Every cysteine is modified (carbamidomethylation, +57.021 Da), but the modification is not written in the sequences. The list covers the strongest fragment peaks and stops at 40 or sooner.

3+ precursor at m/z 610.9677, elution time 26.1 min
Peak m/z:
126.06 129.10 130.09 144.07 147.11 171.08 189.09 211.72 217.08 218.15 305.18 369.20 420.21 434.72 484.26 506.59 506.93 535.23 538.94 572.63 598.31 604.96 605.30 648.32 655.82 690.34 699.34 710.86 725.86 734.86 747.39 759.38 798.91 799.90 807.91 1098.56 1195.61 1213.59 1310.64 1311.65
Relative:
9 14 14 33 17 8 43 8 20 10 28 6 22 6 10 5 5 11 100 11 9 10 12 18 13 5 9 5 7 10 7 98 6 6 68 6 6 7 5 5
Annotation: 147.11: y1, 218.15: y2, 305.18: y3, 420.21: y4, 535.23: y5, 648.32: y6, 747.39: y7, 710.86: y12++, 759.38: y13++, 506.59: y13+++, 807.91: y14++, 538.94: y14+++, 572.63: y15+++, 217.08: b2, 129.10: y1-H2O, 130.09: y1-NH3, 798.91: y14-H2O++, 189.09: a2, 604.96: precursor-H2O+++, 605.30: precursor-H2O+++ isotope
Hits:
- DTPPKREEMVLDDSAK: 0.99
Elemental formula: C76H127N21O29S; Theoretical neutral mass: 1829.8829 Da; Precursor mass error: -0.9 ppm; Share of listed intensity explained: 75%; Bonds covered: 11 of 15; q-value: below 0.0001; Source protein: Sarcoplasmic/endoplasmic reticulum calcium ATPase 1 (Atp2a1, Q8R429); Taxon: Mus musculus; Measured neutral mass: 1829.881 Da; Order not fixed by the main ion series: K5-M9

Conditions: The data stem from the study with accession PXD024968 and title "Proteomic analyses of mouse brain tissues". Sample from Mus musculus. Protease: trypsin. Acquisition: HCD on Q Exactive HF.